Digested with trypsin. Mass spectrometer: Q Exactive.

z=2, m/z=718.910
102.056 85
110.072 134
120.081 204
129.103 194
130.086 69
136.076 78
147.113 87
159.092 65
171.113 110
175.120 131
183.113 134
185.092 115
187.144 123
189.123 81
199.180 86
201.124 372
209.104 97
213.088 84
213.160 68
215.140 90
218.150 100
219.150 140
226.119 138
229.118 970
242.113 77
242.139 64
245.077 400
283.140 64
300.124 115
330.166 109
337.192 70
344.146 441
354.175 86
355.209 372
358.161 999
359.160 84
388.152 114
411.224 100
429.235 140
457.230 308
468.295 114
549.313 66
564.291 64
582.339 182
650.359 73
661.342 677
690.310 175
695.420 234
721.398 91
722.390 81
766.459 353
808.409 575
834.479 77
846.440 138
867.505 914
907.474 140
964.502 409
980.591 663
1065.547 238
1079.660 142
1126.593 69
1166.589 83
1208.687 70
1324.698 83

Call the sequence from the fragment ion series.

The precursor ion at m/z 718.910 carries charge 2+, so its neutral mass is 1435.805 Da.

From the C-terminus, the y series, with water plus one proton (19.018) as its origin:
y1 147.113: +128.095 = K
y2 218.150: +71.037 = A
y3 355.209: +137.059 = H
y4 468.295: +113.086 = L/I
y5 582.339: +114.044 = N
y6 695.420: +113.081 = L/I
y7 766.459: +71.039 = A
y8 867.505: +101.046 = T
y9 980.591: +113.086 = L/I
y10 1079.660: +99.069 = V
End of the y ladder to MH+: 357.15 = a gap, not read here

b series (read from the N-terminus; start 1.007, a proton):
b2 229.118: +228.111 = a gap, perhaps D + L/I, or E + V, or M + P
b3 358.161: +129.043 = E
b4 457.230: +99.069 = V

Result: <228.111>EVLTALNLHAK, incomplete where a mass is shown. Leu and Ile weigh the same, so both are written L.

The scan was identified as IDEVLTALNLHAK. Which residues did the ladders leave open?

ID accounts for the 228.111 gap (calc. 228.111).
Its calculated mass is 1435.803 Da, and the precursor gives 1435.805.

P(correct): 99%
Explained peaks: {"358.161": "b3", "229.118": "b2", "867.505": "y8", "980.591": "y9", "344.146": "internal-DEV", "245.077": "internal-DE", "201.124": "a2", "355.209": "y3", "766.459": "y7", "457.230": "b4", "695.420": "y6", "129.103": "y1-H2O", "582.339": "y5", "1079.660": "y10", "429.235": "a4", "110.072": "H immonium", "187.144": "internal-LT-CO", "468.295": "y4", "330.166": "a3", "218.150": "y2", "209.104": "internal-HA", "215.140": "internal-LT", "147.113": "y1", "102.056": "E immonium", "130.086": "y1-NH3", "213.160": "internal-VL"}
Looks chimeric with: IGTTTGVFPGGFAGR, 2+, precursor 719.38. Ions: b2 171.113, y1 175.120, y6 564.291, y7 661.342, y8 808.409, y9 907.474, y10 964.502, y11 1065.547